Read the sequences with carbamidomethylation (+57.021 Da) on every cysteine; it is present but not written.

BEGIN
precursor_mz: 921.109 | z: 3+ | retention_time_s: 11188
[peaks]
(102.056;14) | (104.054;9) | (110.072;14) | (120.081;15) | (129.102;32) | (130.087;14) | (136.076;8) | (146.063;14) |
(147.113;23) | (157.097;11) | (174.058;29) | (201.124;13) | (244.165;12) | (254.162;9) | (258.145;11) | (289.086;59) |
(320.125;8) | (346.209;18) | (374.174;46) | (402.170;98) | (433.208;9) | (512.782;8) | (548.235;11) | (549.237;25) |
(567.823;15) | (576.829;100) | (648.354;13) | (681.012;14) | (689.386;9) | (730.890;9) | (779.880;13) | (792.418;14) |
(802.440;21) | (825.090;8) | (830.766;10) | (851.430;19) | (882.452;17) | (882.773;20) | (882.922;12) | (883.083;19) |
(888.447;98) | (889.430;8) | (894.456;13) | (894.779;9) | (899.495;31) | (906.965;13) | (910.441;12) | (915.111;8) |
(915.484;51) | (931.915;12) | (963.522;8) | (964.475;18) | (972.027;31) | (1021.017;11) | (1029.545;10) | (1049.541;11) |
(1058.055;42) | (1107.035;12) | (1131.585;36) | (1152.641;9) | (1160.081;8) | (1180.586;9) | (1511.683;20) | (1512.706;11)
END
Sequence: (ac)-MDLFGDLPEPERS(ph)PRPAAGKEAQK
Posterior probability: 0.99
Not ruled out: -
Modifications: acetylation on the N-terminus and phosphorylation on S13; Monoisotopic mass: 2760.2942 Da; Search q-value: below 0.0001; Protein: Integrin-linked kinase-associated serine/threonine phosphatase 2C (ILKAP, Q9H0C8); Organism: Homo sapiens; Order taken from the database: G5-D6, P8-E9, P10-S13, P14-R15, A17-E21, A22-Q23
Interpreted peaks:
y1 147.113
y3 346.209
y8 802.440
y9 899.495
y11 1152.641
y11²⁺ 576.829
y15²⁺ 851.430
y17²⁺ 964.475
y18²⁺ 1021.017
y20²⁺ 1107.035
b1 174.058
b2 289.086
b3 402.170
b4 549.237
b15²⁺ 931.915
y1-H2O 129.102
y1-NH3 130.087
y2-NH3 258.145
y11-H2O²⁺ 567.823
y13-H3PO4²⁺ 689.386
y17-H3PO4²⁺ 915.484
y18-H3PO4²⁺ 972.027
y19-H3PO4²⁺ 1029.545
y20-H3PO4²⁺ 1058.055
y21-H3PO4²⁺ 1131.585
b13-H3PO4 1511.683
b15-H3PO4²⁺ 882.922
a1 146.063
a3 374.174
p-H3PO4³⁺ 888.447
p-H2O³⁺ 915.111
internal PR 254.162
internal FGD 320.125
internal DLFG 433.208
imm E 102.056
imm M 104.054
imm F 120.081

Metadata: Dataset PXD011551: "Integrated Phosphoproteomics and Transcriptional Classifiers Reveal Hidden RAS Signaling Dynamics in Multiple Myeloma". The sample under study is from Homo sapiens. Sample conditions: health: multiple myeloma; strain: MM.1S; extract: phosphopeptide enrichment (Fe3+-IMAC). The proteins were cleaved with trypsin. Instrument used: Q Exactive Plus. Fragmentation used: HCD.